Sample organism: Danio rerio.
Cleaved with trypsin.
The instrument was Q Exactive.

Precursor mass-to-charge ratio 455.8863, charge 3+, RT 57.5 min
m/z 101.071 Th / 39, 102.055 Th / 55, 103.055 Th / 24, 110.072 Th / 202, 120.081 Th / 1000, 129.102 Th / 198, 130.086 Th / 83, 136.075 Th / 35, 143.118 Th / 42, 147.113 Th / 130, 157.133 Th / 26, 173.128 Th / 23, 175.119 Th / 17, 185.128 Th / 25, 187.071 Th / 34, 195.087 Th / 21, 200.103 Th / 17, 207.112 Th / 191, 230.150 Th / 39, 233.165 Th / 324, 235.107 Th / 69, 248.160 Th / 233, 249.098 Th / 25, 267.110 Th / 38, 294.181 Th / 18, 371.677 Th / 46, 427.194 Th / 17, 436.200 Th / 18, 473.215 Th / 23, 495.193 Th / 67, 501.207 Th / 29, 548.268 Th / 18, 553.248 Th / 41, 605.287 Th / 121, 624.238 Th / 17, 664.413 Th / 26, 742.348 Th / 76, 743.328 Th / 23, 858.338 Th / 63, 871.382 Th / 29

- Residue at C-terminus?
  Lysine, i.e. K.

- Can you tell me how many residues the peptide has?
  Length: 12 residues.

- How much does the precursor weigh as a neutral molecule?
  First m/z − 1.00728, then × 3: 1364.637 Da.

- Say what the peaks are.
    120.081 Imm-F
  233.165 a2
  248.160 y2
  110.072 Imm-H
  129.102 y1-H2O
  207.112 int. SF-CO
  147.113 y1
  605.287 y6
  130.086 y1-NH3
  742.348 y7
  235.107 int. SF
  102.055 Imm-E
  371.677 y7^2
  553.248 y10^2
  230.150 y2-H2O
  101.071 Imm-Q
  267.110 int. EH
  501.207 int. SFEH
  871.382 y8
  249.098 int. EH-H2O
  195.087 int. HG
  436.200 y8^2
  548.268 y5
  427.194 y8-H2O^2

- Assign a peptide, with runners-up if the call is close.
  FISFEHGGQDTK (confident)

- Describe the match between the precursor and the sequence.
  Error in ppm: +0.7 (calculated m/z 455.8860).

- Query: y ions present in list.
  y1, y2, y5, y6, y7, y8 and y10.

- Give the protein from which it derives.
  F-box only protein 2 (fbxo2, B0BLX4), residues 147 to 158.